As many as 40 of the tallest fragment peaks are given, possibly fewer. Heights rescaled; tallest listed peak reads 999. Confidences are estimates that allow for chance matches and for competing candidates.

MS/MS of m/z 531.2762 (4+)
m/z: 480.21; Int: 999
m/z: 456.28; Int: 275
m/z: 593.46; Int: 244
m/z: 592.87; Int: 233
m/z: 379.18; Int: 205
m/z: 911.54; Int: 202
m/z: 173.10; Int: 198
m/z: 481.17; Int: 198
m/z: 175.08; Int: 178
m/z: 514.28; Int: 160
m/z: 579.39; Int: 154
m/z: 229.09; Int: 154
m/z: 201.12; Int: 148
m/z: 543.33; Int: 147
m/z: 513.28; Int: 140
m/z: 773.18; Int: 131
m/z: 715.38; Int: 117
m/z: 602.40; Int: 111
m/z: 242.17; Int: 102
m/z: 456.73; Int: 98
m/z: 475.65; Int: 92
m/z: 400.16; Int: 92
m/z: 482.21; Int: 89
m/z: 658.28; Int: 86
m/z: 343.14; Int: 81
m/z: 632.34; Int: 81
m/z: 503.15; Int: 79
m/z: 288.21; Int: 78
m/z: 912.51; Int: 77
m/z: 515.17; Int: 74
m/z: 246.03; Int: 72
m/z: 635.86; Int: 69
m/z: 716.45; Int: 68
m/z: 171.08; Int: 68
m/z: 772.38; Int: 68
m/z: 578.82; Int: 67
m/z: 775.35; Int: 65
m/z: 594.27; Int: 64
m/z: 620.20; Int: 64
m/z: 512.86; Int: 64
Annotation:
| m/z | ion |
|---|---|
| 175.08 | y1 |
| 379.18 | y3 |
| 480.21 | y4 |
| 579.39 | y5 |
| 242.17 | b2 |
| 543.33 | b10++ |
| 592.87 | b11++ |
| 658.28 | b12++ |
| 715.38 | b13++ |
| 772.38 | b14++ |
| 514.28 | a5 |
| 481.17 | y4 isotope |
Top hit: LKDGKLVVECVMNNVTCTR (firm)
Molecular formula: C88H156N26O28S3 | Monoisotopic mass: 2121.0745 Da | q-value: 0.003 | Measured neutral mass: 2121.076 Da | Residues the ladder does not order: L1-K2, D3-C10, C17-T18

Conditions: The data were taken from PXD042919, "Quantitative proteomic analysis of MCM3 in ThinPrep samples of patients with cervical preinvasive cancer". Sampled organism(s): Homo sapiens. The sample: material: cervical cytology cells (ThinPrep liquid-based sample); method: Orbitrap Fusion Lumos, DDA. The peptides come from proteins digested with trypsin. MS2 resolution: low (0.5 m/z tolerance).